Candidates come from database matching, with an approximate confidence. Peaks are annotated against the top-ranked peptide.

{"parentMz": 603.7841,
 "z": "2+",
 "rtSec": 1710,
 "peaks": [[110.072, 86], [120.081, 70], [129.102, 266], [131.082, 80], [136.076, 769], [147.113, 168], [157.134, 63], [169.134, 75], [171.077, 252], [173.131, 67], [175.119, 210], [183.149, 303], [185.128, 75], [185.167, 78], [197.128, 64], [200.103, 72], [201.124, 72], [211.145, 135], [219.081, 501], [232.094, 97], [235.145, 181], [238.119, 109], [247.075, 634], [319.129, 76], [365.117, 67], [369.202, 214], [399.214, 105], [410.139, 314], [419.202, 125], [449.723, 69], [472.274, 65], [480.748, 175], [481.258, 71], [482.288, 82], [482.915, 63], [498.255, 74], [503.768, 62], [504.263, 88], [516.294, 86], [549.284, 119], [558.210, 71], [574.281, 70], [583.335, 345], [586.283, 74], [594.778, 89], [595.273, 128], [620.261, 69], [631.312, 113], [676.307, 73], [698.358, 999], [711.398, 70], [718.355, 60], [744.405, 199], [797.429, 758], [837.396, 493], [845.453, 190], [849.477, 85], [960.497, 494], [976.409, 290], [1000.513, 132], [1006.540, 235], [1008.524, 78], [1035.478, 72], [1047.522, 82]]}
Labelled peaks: 175.119 (y1 +R), 369.202 (y3 +GH), 482.288 (y4 +I), 583.335 (y5 +T), 698.358 (y6 +N(deam)), 797.429 (y7 +V), 399.214 (y7^2), 960.497 (y8 +Y), 480.748 (y8^2), 247.075 (b2 +DM), 410.139 (b3 +Y), 219.081 (a2), 594.778 (p-H2O^2), 595.273 (p-NH3^2), 110.072 (H immonium), 136.076 (Y immonium)
Proposed sequence: DMYVN(deam)TIGHR
Posterior probability: 99%
Modified residues: deamidation on N5 | Molecular formula: C51H79N15O17S | Calculated monoisotopic mass: 1205.5499 Da | Intensity explained: 51% | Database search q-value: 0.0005 | Protein's organism: Mus musculus | Measured neutral mass: 1205.554 Da

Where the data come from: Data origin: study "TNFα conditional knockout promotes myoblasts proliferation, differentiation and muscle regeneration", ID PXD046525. Source species: Mus musculus. Experimental condition: material: primary myoblasts; genotype: floxed control (Tnf flox); time: 2 days differentiation; extract: cytoplasmic protein fraction. Enzymatic digestion was performed using trypsin. Peptides were fragmented with HCD and the spectra were recorded on Orbitrap Exploris 480.